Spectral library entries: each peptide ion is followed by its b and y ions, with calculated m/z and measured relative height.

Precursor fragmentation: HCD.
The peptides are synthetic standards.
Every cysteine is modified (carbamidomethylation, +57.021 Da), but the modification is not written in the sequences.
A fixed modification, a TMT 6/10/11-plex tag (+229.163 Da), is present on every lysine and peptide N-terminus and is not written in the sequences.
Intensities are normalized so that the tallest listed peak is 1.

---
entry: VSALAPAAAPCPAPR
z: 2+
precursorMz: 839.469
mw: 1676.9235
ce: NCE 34
productMz: [175.12, 272.17, 329.24, 343.21, 416.27, 440.26, 487.31, 600.39, 671.43, 697.35, 768.38, 981.59, 1007.51, 1078.55, 1191.63, 1238.68, 1262.67, 1349.70]
intensity: [0.040, 0.110, 0.620, 0.020, 0.380, 0.150, 0.730, 0.970, 1.000, 0.190, 0.100, 0.210, 0.980, 0.420, 0.170, 0.030, 0.110, 0.350]
annotation: ["y1", "y2", "b1", "y3", "b2", "y4", "b3", "b4", "b5", "y6", "y7", "b9", "y10", "y11", "y12", "b11", "y13", "y14"]

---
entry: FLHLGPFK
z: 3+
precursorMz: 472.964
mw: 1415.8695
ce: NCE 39
productMz: [310.70, 314.19, 339.21, 370.74, 376.28, 377.24, 399.25, 464.28, 490.32, 523.34, 620.40, 627.38, 677.42, 740.47, 790.50, 797.49]
intensity: [0.150, 0.280, 0.020, 0.020, 0.350, 0.380, 0.040, 0.010, 1.000, 0.370, 0.230, 0.340, 0.370, 0.020, 0.040, 0.020]
annotation: ["y3²⁺", "b3²⁺", "y4²⁺", "b4²⁺", "y1", "b1", "b5²⁺", "y6²⁺", "b2", "y2", "y3", "b3", "y4", "b4", "y5", "b5"]

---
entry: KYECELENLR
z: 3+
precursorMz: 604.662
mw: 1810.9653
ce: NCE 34
productMz: [175.12, 288.20, 294.22, 375.75, 402.25, 440.27, 520.29, 531.29, 584.81, 587.43, 641.35, 644.37, 705.87, 762.89, 773.42, 819.43, 933.45, 1062.49, 1225.55]
intensity: [0.630, 0.080, 0.230, 0.180, 0.330, 0.490, 0.200, 0.100, 1.000, 0.040, 0.550, 0.260, 0.790, 0.710, 0.100, 0.260, 0.190, 0.060, 0.080]
annotation: ["y1", "y2", "b1²⁺", "b2²⁺", "y3", "b3²⁺", "b4²⁺", "y4", "b5²⁺", "b1", "b6²⁺", "y5", "b7²⁺", "b8²⁺", "y6", "b9²⁺", "y7", "y8", "y9"]

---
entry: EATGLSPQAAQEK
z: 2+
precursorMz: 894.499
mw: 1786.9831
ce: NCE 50
productMz: [359.21, 376.28, 430.25, 505.32, 531.30, 544.30, 588.32, 633.38, 701.40, 704.41, 775.45, 788.44, 1013.55]
intensity: [1.000, 0.210, 0.510, 0.090, 0.400, 0.100, 0.710, 0.040, 0.200, 0.030, 0.030, 0.110, 0.020]
annotation: ["b1", "y1", "b2", "y2", "b3", "y8²⁺", "b4", "y3", "b5", "y4", "y5", "b6", "b8"]

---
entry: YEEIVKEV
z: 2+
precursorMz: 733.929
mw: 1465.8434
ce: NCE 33
productMz: [393.23, 522.28, 604.39, 610.87, 651.32, 675.39, 703.46, 764.40, 816.54, 863.47, 945.58, 1074.62]
intensity: [0.360, 0.360, 0.430, 0.610, 0.420, 1.000, 0.340, 0.440, 0.260, 0.370, 0.260, 0.290]
annotation: ["b1", "b2", "y3", "b6²⁺", "b3", "b7²⁺", "y4", "b4", "y5", "b5", "y6", "y7"]

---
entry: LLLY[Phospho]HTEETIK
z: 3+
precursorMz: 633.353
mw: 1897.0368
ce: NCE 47
productMz: [343.25, 376.28, 456.34, 475.26, 489.36, 525.78, 543.80, 569.42, 590.30, 590.41, 719.45, 812.45, 848.49, 949.54]
intensity: [0.680, 0.620, 1.000, 0.090, 0.200, 0.040, 0.010, 0.760, 0.010, 0.180, 0.090, 0.220, 0.050, 0.030]
annotation: ["b1", "y1", "b2", "b5²⁺", "y2", "b6²⁺", "y7²⁺", "b3", "b7²⁺", "y3", "y4", "b4", "y5", "y6"]

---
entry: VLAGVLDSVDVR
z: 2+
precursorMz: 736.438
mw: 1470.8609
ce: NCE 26
productMz: [175.12, 274.19, 329.24, 389.21, 442.32, 513.36, 570.38, 575.31, 669.45, 690.34, 782.53, 803.43, 897.56, 959.52, 984.59, 1030.55, 1083.66, 1143.64, 1198.69, 1297.76]
intensity: [0.070, 1.000, 0.190, 0.020, 0.110, 0.090, 0.030, 0.310, 0.070, 0.020, 0.040, 0.040, 0.300, 0.090, 0.020, 0.090, 0.020, 0.150, 0.740, 0.040]
annotation: ["y1", "y2", "b1", "y3", "b2", "b3", "b4", "y5", "b5", "y6", "b6", "y7", "b7", "y9", "b8", "y10", "b9", "y11", "b10", "b11"]

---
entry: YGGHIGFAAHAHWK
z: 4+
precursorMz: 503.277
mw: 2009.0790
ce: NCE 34
productMz: [322.67, 350.21, 376.28, 379.21, 385.73, 407.72, 450.26, 454.26, 481.26, 489.78, 507.28, 516.78, 525.30, 552.30, 562.36, 598.83, 620.82, 627.34, 644.34, 656.34, 683.88, 699.41, 757.42, 770.45, 1032.55, 1103.58]
intensity: [0.740, 0.230, 0.770, 0.140, 0.100, 0.160, 0.070, 0.180, 0.160, 0.100, 0.770, 0.180, 0.190, 0.240, 0.640, 0.190, 0.100, 1.000, 0.610, 0.130, 0.180, 0.300, 0.090, 0.190, 0.050, 0.060]
annotation: ["b4²⁺", "y3²⁺", "y1", "b5²⁺", "y4²⁺", "b6²⁺", "b2", "y5²⁺", "b7²⁺", "y6²⁺", "b3", "b8²⁺", "y7²⁺", "b9²⁺", "y2", "y8²⁺", "b10²⁺", "y9²⁺", "b4", "b11²⁺", "y10²⁺", "y3", "b5", "y4", "b8", "b9"]

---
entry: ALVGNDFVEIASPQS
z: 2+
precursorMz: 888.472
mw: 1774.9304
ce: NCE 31
productMz: [234.11, 301.21, 331.16, 414.29, 418.19, 489.23, 513.36, 570.38, 602.31, 684.42, 799.45, 946.52, 1045.59, 1174.63, 1287.71, 1358.75, 1445.78]
intensity: [0.100, 0.040, 1.000, 0.070, 0.180, 0.020, 0.130, 0.020, 0.010, 0.040, 0.270, 0.230, 0.180, 0.310, 0.170, 0.150, 0.100]
annotation: ["y2", "b1", "y3", "b2", "y4", "y5", "b3", "b4", "y6", "b5", "b6", "b7", "b8", "b9", "b10", "b11", "b12"]

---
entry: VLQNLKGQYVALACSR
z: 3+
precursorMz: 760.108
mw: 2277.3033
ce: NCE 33
productMz: [175.12, 262.15, 329.24, 422.18, 442.32, 493.22, 570.38, 577.89, 606.40, 670.43, 677.34, 684.42, 751.96, 776.41, 797.51, 797.95, 801.49, 837.01, 854.97, 893.55, 919.00, 939.47, 975.54, 1052.60, 1067.53, 1124.55, 1481.81]
intensity: [0.475, 0.164, 1.000, 0.098, 0.492, 0.213, 0.410, 0.312, 0.131, 0.672, 0.410, 0.443, 0.606, 0.246, 0.229, 0.098, 0.459, 0.590, 0.213, 0.197, 0.213, 0.328, 0.541, 0.246, 0.098, 0.705, 0.115]
annotation: ["y1", "y2", "b1", "y3", "b2", "y4", "b3", "b6²⁺", "b7²⁺", "b8²⁺", "y6", "b4", "b9²⁺", "y7", "b5", "y12²⁺", "b10²⁺", "b11²⁺", "y13²⁺", "b12²⁺", "y14²⁺", "y8", "y15²⁺", "b15²⁺", "y9", "y10", "y11"]

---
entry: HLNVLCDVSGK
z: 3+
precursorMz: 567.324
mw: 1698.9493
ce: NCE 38
productMz: [240.66, 297.68, 347.22, 367.23, 376.28, 403.76, 433.30, 480.31, 483.77, 520.33, 541.29, 594.36, 619.40, 693.42, 734.42, 806.51, 894.46, 1007.54, 1081.57]
intensity: [0.020, 1.000, 0.560, 0.180, 0.100, 0.050, 0.360, 0.140, 0.010, 0.840, 0.080, 0.380, 0.170, 0.320, 0.140, 0.120, 0.110, 0.010, 0.050]
annotation: ["b2²⁺", "b3²⁺", "b4²⁺", "b1", "y1", "b5²⁺", "y2", "b2", "b6²⁺", "y3", "b7²⁺", "b3", "y4", "b4", "y5", "b5", "y6", "y7", "b7"]

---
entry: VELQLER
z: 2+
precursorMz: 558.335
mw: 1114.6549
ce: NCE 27
productMz: [175.12, 329.24, 417.25, 458.28, 545.30, 571.37, 658.39, 699.42, 787.43, 812.51, 941.55]
intensity: [1.000, 0.210, 0.050, 0.310, 0.060, 0.200, 0.260, 0.460, 0.150, 0.240, 0.480]
annotation: ["y1", "b1", "y3", "b2", "y4", "b3", "y5", "b4", "y6", "b5", "b6"]

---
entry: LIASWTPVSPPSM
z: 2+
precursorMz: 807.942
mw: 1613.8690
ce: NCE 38
productMz: [237.09, 334.14, 343.25, 431.20, 456.34, 518.23, 527.38, 614.41, 800.49, 901.53, 1097.66, 1184.69]
intensity: [0.110, 0.350, 0.200, 1.000, 0.210, 0.050, 0.220, 0.290, 0.190, 0.320, 0.070, 0.060]
annotation: ["y2", "y3", "b1", "y4", "b2", "y5", "b3", "b4", "b5", "b6", "b8", "b9"]

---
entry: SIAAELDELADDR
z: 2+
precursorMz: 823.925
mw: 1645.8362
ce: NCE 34
productMz: [175.12, 290.15, 317.20, 405.17, 430.29, 476.21, 501.32, 572.36, 589.29, 701.40, 718.34, 814.49, 833.36, 929.51, 946.45, 1058.56, 1075.49, 1146.53, 1171.64, 1217.56, 1242.68, 1330.65, 1357.70, 1472.73]
intensity: [0.550, 1.000, 0.300, 0.050, 0.240, 0.030, 0.230, 0.150, 0.140, 0.240, 0.310, 0.100, 0.050, 0.230, 0.070, 0.110, 0.040, 0.060, 0.040, 0.090, 0.020, 0.040, 0.080, 0.030]
annotation: ["y1", "y2", "b1", "y3", "b2", "y4", "b3", "b4", "y5", "b5", "y6", "b6", "y7", "b7", "y8", "b8", "y9", "y10", "b9", "y11", "b10", "y12", "b11", "b12"]